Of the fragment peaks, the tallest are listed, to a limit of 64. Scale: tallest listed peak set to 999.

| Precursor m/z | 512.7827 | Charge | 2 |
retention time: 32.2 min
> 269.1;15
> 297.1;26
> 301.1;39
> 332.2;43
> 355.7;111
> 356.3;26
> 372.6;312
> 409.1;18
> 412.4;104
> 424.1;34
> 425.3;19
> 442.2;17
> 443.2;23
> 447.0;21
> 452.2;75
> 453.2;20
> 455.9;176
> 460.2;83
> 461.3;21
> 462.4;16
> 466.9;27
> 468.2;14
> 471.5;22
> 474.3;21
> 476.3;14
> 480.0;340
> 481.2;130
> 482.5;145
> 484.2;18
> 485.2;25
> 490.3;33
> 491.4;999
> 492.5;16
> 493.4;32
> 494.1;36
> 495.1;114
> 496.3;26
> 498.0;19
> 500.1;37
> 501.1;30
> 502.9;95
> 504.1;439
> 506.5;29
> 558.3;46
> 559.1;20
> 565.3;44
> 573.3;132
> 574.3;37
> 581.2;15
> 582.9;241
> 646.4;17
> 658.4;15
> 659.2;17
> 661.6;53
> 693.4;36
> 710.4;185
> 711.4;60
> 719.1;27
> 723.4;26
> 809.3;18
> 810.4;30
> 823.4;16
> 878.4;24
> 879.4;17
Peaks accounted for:
  297.1 b3-18
  332.2 y4
  355.7 y7^2
  412.4 y8^2
  424.1 a4
  443.2 y5-17
  452.2 b4
  453.2 b4 13C
  455.9 y9^2
  460.2 y5
  461.3 y5 13C
  504.1 precursor-18^2
  565.3 b5
  573.3 y6
  574.3 y6 13C
  710.4 y7
  711.4 y7 13C
  878.4 b9
  879.4 b9 13C
Candidate: [+43.0058]-ASLHIQGGAK (confidence 85%); or anything else (confidence 15%)
PTMs: carbamylation on the N-terminus; Mass error: +4.6 ppm; Cleavages seen: 7 of 9; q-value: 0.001; Residues the ladder does not order: G7-A9

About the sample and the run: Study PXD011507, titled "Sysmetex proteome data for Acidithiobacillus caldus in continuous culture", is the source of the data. The sample is from Acidithiobacillus caldus. Digestion enzyme: trypsin. Fragment spectra were generated by CID and measured on LTQ Orbitrap Elite. The fragment scans are low resolution (about ±0.5 m/z).